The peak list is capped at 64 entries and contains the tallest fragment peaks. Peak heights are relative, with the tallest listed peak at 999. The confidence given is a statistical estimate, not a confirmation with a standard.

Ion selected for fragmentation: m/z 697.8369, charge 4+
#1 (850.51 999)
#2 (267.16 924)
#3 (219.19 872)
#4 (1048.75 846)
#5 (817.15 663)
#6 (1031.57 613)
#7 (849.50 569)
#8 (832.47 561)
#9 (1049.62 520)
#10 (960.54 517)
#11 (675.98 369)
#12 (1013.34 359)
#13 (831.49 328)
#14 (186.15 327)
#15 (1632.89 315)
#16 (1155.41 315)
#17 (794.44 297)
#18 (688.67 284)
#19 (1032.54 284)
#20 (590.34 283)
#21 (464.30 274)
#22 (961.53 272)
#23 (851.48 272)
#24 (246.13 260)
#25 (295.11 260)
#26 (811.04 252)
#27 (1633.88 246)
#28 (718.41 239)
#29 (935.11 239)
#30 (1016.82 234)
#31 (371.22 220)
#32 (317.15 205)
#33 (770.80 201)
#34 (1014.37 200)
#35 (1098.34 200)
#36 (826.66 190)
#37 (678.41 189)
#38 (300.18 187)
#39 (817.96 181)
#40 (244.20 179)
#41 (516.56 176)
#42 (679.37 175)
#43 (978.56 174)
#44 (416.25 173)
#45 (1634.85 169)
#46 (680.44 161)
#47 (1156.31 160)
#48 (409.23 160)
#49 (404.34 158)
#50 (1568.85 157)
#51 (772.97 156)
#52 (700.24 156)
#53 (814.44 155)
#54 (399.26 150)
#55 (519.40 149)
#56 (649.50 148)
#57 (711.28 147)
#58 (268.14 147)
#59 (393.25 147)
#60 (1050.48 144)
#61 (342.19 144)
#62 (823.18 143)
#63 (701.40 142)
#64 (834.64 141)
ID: YMNANVAGVHVPDEM[Oxidation]IAELQADKEK (almost certain, 99%)
Monoisotopic mass: 2787.3208 Da
Backbone bonds with an ion: 17 of 24
Residues the ladder does not order: Y1-M2, G8-V9, H10-V11, P12-D13, E14-M15, K23-K25
Explained peaks:
#1 (850.51 999) (?)
#2 (267.16 924) (a2)
#3 (219.19 872) (?)
#4 (1048.75 846) (y19^2)
#5 (817.15 663) (y14^2)
#6 (1031.57 613) (y9)
#7 (849.50 569) (?)
#8 (832.47 561) (y23^3)
#9 (1049.62 520) (?)
#10 (960.54 517) (y8)
#11 (675.98 369) (y18^3 or b13-18^2)
#12 (1013.34 359) (y18^2)
#13 (831.49 328) (y7)
#14 (186.15 327) (?)
#15 (1632.89 315) (y14)
#16 (1155.41 315) (y21^2)
#17 (794.44 297) (y22^3)
#18 (688.67 284) (?)
#19 (1032.54 284) (y9 13C)
#20 (590.34 283) (y5)
#21 (464.30 274) (?)
#22 (961.53 272) (y8 13C)
#23 (851.48 272) (?)
#24 (246.13 260) (?)
#25 (295.11 260) (b2)
#26 (811.04 252) (?)
#27 (1633.88 246) (y14 13C)
#28 (718.41 239) (y6)
#29 (935.11 239) (y16^2)
#30 (1016.82 234) (?)
#31 (371.22 220) (?)
#32 (317.15 205) (?)
#33 (770.80 201) (y21^3)
#34 (1014.37 200) (?)
#35 (1098.34 200) (y20^2)
#36 (826.66 190) (?)
#37 (678.41 189) (?)
#38 (300.18 187) (?)
#39 (817.96 181) (?)
#40 (244.20 179) (?)
#41 (516.56 176) (y9^2)
#42 (679.37 175) (?)
#43 (978.56 174) (?)
#44 (416.25 173) (y7^2)
#45 (1634.85 169) (?)
#46 (680.44 161) (?)
#47 (1156.31 160) (?)
#48 (409.23 160) (b3)
#49 (404.34 158) (y3)
#50 (1568.85 157) (?)
#51 (772.97 156) (?)
#52 (700.24 156) (?)
#53 (814.44 155) (y7-17 or b15-17^2)
#54 (399.26 150) (?)
#55 (519.40 149) (y4)
#56 (649.50 148) (?)
#57 (711.28 147) (y12^2)
#58 (268.14 147) (?)
#59 (393.25 147) (?)
#60 (1050.48 144) (?)
#61 (342.19 144) (?)
#62 (823.18 143) (b15^2)
#63 (701.40 142) (?)
#64 (834.64 141) (?)

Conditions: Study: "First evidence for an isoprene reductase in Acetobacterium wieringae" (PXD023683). The sample: organism: enrichment culture (Acetobacterium wieringae and Comamonas sp.); material: cells; medium: H2/bicarbonate minimal medium; treatment: no isoprene; time: 10 days. For digestion, trypsin was used. Recorded with HCD fragmentation (instrument: Orbitrap Fusion Lumos). Expect fragment mass errors of up to 0.5 m/z.